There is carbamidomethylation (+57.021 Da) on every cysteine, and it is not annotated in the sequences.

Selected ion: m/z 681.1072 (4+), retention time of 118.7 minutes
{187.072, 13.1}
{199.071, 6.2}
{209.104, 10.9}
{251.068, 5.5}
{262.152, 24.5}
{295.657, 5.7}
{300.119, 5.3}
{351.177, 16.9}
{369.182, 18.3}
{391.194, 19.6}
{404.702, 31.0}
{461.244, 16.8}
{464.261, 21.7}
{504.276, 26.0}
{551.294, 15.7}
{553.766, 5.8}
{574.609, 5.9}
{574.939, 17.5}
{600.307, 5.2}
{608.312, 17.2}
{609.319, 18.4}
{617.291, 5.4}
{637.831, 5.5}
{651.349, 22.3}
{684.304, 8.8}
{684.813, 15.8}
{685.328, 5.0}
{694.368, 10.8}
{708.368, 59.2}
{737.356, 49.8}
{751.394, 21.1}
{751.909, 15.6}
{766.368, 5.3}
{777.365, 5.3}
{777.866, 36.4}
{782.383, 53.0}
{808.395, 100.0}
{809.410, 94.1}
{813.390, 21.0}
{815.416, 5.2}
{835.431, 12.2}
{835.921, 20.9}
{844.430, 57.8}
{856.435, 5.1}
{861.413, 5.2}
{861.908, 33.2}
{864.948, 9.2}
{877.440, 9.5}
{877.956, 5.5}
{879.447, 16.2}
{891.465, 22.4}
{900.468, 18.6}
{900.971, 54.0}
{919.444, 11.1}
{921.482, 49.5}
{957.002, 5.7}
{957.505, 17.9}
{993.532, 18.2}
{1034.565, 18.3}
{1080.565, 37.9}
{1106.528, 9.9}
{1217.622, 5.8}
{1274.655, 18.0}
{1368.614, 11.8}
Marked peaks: 262.152 (y2 +SR), 391.194 (y3 +E), 504.276 (y4 +I), 651.349 (y5 +F), 708.368 (y6 +G), 809.410 (y7 +T), 993.532 (y9 +AI), 1080.565 (y10 +S), 1217.622 (y11 +H), 609.319 (y11^2), 1274.655 (y12 +G), 637.831 (y12^2), 694.368 (y13^2 +L), 751.394 (y14^2 +N), 844.430 (y15^2 +W), 900.971 (y16^2 +I), 957.505 (y17^2 +L), 209.104 (b2 +HA), 351.177 (b4 +AA), 464.261 (b5 +L), 551.294 (b6 +S), 608.312 (b7 +G), 737.356 (b8 +E), 369.182 (b8^2), 808.395 (b9 +A), 404.702 (b9^2), 921.482 (b10 +L), 461.244 (b10^2), 1034.565 (b11 +I), 864.948 (b17^2), 900.468 (b18^2 +A), 957.002 (b19^2 +I), 600.307 (y11-H2O^2), 835.431 (y15-H2O^2), 835.921 (y15-NH3^2), 295.657 (b7-H2O^2), 856.435 (b17-NH3^2), 891.465 (b18-H2O^2), 187.072 (internal GE)
Leading candidate: HAAALSGEALIWNLGHSAITGFIESR (prob. 99%)
Elemental formula: C122H189N35O36
Calculated monoisotopic mass: 2720.4034 Da
Precursor mass error: -1.4 ppm
Bond coverage: 22 of 25
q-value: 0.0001

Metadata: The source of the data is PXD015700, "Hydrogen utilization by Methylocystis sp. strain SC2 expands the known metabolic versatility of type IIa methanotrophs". Material from Methylocystis hydrogenophila was analysed. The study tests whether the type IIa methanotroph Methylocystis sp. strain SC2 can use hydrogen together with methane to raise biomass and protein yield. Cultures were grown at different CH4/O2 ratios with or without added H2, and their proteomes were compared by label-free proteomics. Sample conditions: strain: SC2; material: cells. The protease here was trypsin. Spectra from Q Exactive.